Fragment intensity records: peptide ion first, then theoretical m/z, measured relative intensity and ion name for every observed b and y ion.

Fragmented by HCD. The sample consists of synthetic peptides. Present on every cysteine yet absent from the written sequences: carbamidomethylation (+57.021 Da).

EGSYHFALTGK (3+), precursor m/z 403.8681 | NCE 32
147.113/39 [y(1)]
153.095/3 [y(3)^2]
187.071/2 [b(2)]
204.134/79 [y(2)]
209.637/3 [y(4)^2]
305.182/100 [y(3)]
318.689/1 [y(6)^2]
387.219/63 [y(7)^2]
418.266/37 [y(4)]
468.751/15 [y(8)^2]
489.303/28 [y(5)]
512.267/10 [y(9)^2]
540.777/13 [y(10)^2]
636.372/39 [y(6)]
773.430/11 [y(7)]
792.331/1 [b(7)]
936.494/1 [y(8)]

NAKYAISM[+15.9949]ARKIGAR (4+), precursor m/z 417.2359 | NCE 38
175.119/91 [y(1)]
186.087/11 [b(2)]
246.156/7 [y(2)]
272.682/2 [y(5)^2]
303.178/57 [y(3)]
314.182/11 [b(3)]
335.859/4 [y(9)^3]
350.732/7 [y(6)^2]
386.251/59 [y(7)^2]
397.233/2 [y(11)^3]
416.262/28 [y(4)]
459.769/18 [y(8)^2]
477.246/27 [b(4)]
494.285/14 [y(13)^3]
503.285/100 [y(9)^2]
544.357/29 [y(5)]
548.283/55 [b(5)]
559.827/25 [y(10)^2]
595.345/34 [y(11)^2]
661.367/2 [b(6)]
676.877/16 [y(12)^2]

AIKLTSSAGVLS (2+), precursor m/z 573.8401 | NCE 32
106.050/8 [y(1)]
185.128/10 [b(2)]
219.134/87 [y(2)]
313.223/5 [b(3)]
318.202/1 [y(3)]
351.213/1 [b(7)^2]
375.224/1 [y(4)]
386.732/4 [b(8)^2]
415.243/16 [b(9)^2]
426.307/14 [b(4)]
446.261/1 [y(5)]
464.777/3 [b(10)^2]
521.319/1 [b(11)^2]
527.355/12 [b(5)]
533.293/1 [y(6)]
614.387/4 [b(6)]
620.325/1 [y(7)]
701.419/8 [b(7)]
772.456/7 [b(8)]
829.478/100 [b(9)]
928.546/77 [b(10)]
962.552/6 [y(10)]
1041.630/1 [b(11)]

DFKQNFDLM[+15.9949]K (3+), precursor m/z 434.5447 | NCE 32
147.113/38 [y(1)]
204.120/4 [y(3)^2]
260.132/2 [b(4)^2]
263.103/22 [b(2)]
294.148/77 [y(2)]
317.153/2 [b(5)^2]
335.167/5 [y(5)^2]
390.687/2 [b(6)^2]
391.198/11 [b(3)]
407.232/82 [y(3)]
456.218/10 [y(7)^2]
519.256/28 [b(4)]
520.266/27 [y(8)^2]
522.259/100 [y(4)]
593.800/2 [y(9)^2]
633.299/42 [b(5)]
669.328/18 [y(5)]
780.367/2 [b(6)]
783.371/8 [y(6)]
895.394/5 [b(7)]
911.429/4 [y(7)]

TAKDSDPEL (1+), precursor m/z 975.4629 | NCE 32
173.092/3 [b(2)]
301.187/7 [b(3)]
358.197/24 [y(3)]
416.214/24 [b(4)]
473.224/3 [y(4)]
503.246/11 [b(5)]
618.273/100 [b(6)]
803.378/13 [y(7)]
844.368/8 [b(8)]
874.415/3 [y(8)]

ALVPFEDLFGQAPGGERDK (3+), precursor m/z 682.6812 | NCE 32
147.113/3 [y(1)]
185.128/92 [b(2)]
209.624/1 [y(3)^2]
284.197/13 [b(3)]
331.167/1 [y(6)^2]
379.693/39 [y(7)^2]
381.250/1 [b(4)]
415.212/6 [y(8)^2]
418.241/5 [y(3)]
507.752/3 [y(10)^2]
547.283/1 [y(4)]
581.286/4 [y(11)^2]
604.305/4 [y(5)]
637.828/5 [y(12)^2]
661.326/11 [y(6)]
695.341/6 [y(13)^2]
758.379/80 [y(7)]
759.863/17 [y(14)^2]
829.416/24 [y(8)]
833.397/16 [y(15)^2]
881.923/100 [y(16)^2]
931.458/8 [y(17)^2]
957.475/6 [y(9)]
1014.496/28 [y(10)]
1161.565/16 [y(11)]
1274.649/5 [y(12)]
1389.676/5 [y(13)]
1518.718/4 [y(14)]
1665.787/1 [y(15)]

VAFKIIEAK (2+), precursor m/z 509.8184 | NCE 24
147.113/16 [y(1)]
171.113/25 [b(2)]
218.150/100 [y(2)]
318.181/8 [b(3)]
347.193/8 [y(3)]
351.231/3 [y(6)^2]
401.247/1 [b(7)^2]
424.766/87 [y(7)^2]
446.276/7 [b(4)]
460.277/76 [y(4)]
460.284/76 [y(8)^2]
559.360/12 [b(5)]
573.361/35 [y(5)]
672.444/8 [b(6)]
701.456/23 [y(6)]
801.487/51 [b(7)]
848.524/38 [y(7)]
872.524/11 [b(8)]
919.561/9 [y(8)]

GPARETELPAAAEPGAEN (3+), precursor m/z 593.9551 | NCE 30
133.061/100 [y(1)]
155.081/16 [b(2)]
226.119/31 [b(3)]
262.103/12 [y(2)]
371.180/5 [b(7)^2]
382.220/4 [b(4)]
427.722/8 [b(8)^2]
476.248/9 [b(9)^2]
487.215/44 [y(5)]
511.767/19 [b(10)^2]
547.285/24 [b(11)^2]
582.804/22 [b(12)^2]
612.310/3 [b(6)]
647.325/14 [b(13)^2]
695.852/4 [b(14)^2]
741.353/32 [b(7)]
759.881/6 [b(16)^2]
854.437/59 [b(8)]
926.421/4 [y(10)]
1022.527/6 [b(10)]
1093.564/7 [b(11)]
1164.601/9 [b(12)]
1293.643/40 [b(13)]

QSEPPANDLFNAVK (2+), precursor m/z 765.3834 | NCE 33
147.113/10 [y(1)]
216.098/13 [b(2)]
246.181/6 [y(2)]
317.218/3 [y(3)]
345.140/13 [b(3)]
431.261/6 [y(4)]
544.790/14 [y(10)^2]
578.330/6 [y(5)]
593.317/100 [y(11)^2]
610.283/1 [b(6)]
691.414/8 [y(6)]
806.441/5 [y(7)]
920.484/9 [y(8)]
991.521/8 [y(9)]
1088.573/25 [y(10)]
1185.626/44 [y(11)]
1314.669/3 [y(12)]
1401.701/2 [y(13)]

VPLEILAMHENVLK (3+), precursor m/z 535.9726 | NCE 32
147.113/78 [y(1)]
197.128/47 [b(2)]
260.197/37 [y(2)]
310.213/6 [b(3)]
359.265/5 [y(3)]
370.208/37 [y(6)^2]
435.729/16 [y(7)^2]
439.255/10 [b(4)]
471.247/23 [y(8)^2]
473.308/18 [y(4)]
527.789/50 [y(9)^2]
552.339/7 [b(5)]
567.305/4 [b(10)^2]
584.331/49 [y(10)^2]
602.351/36 [y(5)]
624.326/40 [b(11)^2]
648.853/100 [y(11)^2]
665.423/4 [b(6)]
673.860/5 [b(12)^2]
705.395/89 [y(12)^2]
736.460/4 [b(7)]
739.410/55 [y(6)]
753.921/38 [y(13)^2]
867.501/1 [b(8)]
870.450/35 [y(7)]
941.487/53 [y(8)]
1054.571/37 [y(9)]
1133.602/1 [b(10)]
1167.655/14 [y(10)]
1247.645/8 [b(11)]
1296.698/9 [y(11)]
1346.714/1 [b(12)]
1409.782/2 [y(12)]

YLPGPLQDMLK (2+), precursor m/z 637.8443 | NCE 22
147.113/2 [y(1)]
277.155/7 [b(2)]
422.733/1 [y(7)^2]
499.771/100 [y(9)^2]
556.313/1 [y(10)^2]
844.460/2 [y(7)]
901.481/2 [y(8)]
998.534/18 [y(9)]
1128.576/1 [b(10)]

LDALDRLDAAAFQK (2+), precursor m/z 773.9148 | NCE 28
147.113/24 [y(1)]
229.118/5 [b(2)]
275.171/23 [y(2)]
300.155/9 [b(3)]
422.240/22 [y(3)]
456.743/1 [b(8)^2]
492.261/9 [b(9)^2]
493.277/14 [y(4)]
510.285/17 [y(9)^2]
527.780/10 [b(10)^2]
528.266/2 [b(5)]
563.299/9 [b(11)^2]
564.314/6 [y(5)]
624.341/3 [y(11)^2]
635.351/20 [y(6)]
636.833/2 [b(12)^2]
659.859/100 [y(12)^2]
684.367/8 [b(6)]
717.373/8 [y(13)^2]
750.378/3 [y(7)]
797.452/2 [b(7)]
863.462/2 [y(8)]
912.479/32 [b(8)]
983.516/11 [b(9)]
1019.563/3 [y(9)]
1054.553/30 [b(10)]
1125.590/81 [b(11)]
1134.590/3 [y(10)]
1272.658/63 [b(12)]
1400.717/32 [b(13)]

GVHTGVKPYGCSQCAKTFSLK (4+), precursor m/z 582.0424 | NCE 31
147.113/72 [y(1)]
157.097/10 [b(2)]
260.197/14 [y(2)]
276.150/44 [b(6)^2]
294.156/56 [b(3)]
347.229/15 [y(3)]
362.224/5 [y(6)^2]
388.724/5 [b(8)^2]
395.204/34 [b(4)]
452.225/20 [b(5)]
470.256/7 [b(9)^2]
477.758/8 [y(8)^2]
494.297/11 [y(4)]
541.787/5 [y(9)^2]
549.594/76 [y(14)^3]
551.294/43 [b(6)]
578.782/5 [b(11)^2]
585.303/10 [y(10)^2]
592.292/21 [y(15)^3]
595.345/43 [y(5)]
611.291/6 [b(17)^3]
622.298/13 [b(12)^2]
644.322/18 [y(17)^3]
665.318/17 [y(11)^2]
678.005/77 [y(18)^3]
679.389/14 [b(7)]
686.327/11 [b(13)^2]
689.324/5 [b(19)^3]
693.829/78 [y(12)^2]
723.691/26 [y(19)^3]
727.019/4 [b(20)^3]
766.343/10 [b(14)^2]
775.361/59 [y(13)^2]
794.477/16 [y(7)]
801.861/9 [b(15)^2]
823.887/100 [y(14)^2]
887.934/10 [y(15)^2]
916.433/4 [b(17)^2]
954.508/22 [y(8)]
965.979/6 [y(17)^2]
1016.503/4 [y(18)^2]
1033.483/2 [b(19)^2]
1082.566/3 [y(9)]
1169.598/6 [y(10)]
1386.650/3 [y(12)]

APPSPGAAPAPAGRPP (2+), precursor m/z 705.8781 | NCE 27
169.097/30 [b(2)]
213.123/4 [y(2)]
266.150/6 [b(3)]
353.182/26 [b(4)]
417.235/3 [y(9)^2]
426.246/3 [y(4)]
529.791/25 [y(12)^2]
578.293/7 [b(7)]
594.336/8 [y(6)]
621.833/24 [y(14)^2]
649.330/17 [b(8)]
670.359/100 [y(15)^2]
762.426/38 [y(8)]
833.463/8 [y(9)]
904.500/3 [y(10)]
961.521/5 [y(11)]
1058.574/44 [y(12)]
1145.606/9 [y(13)]
1242.659/52 [y(14)]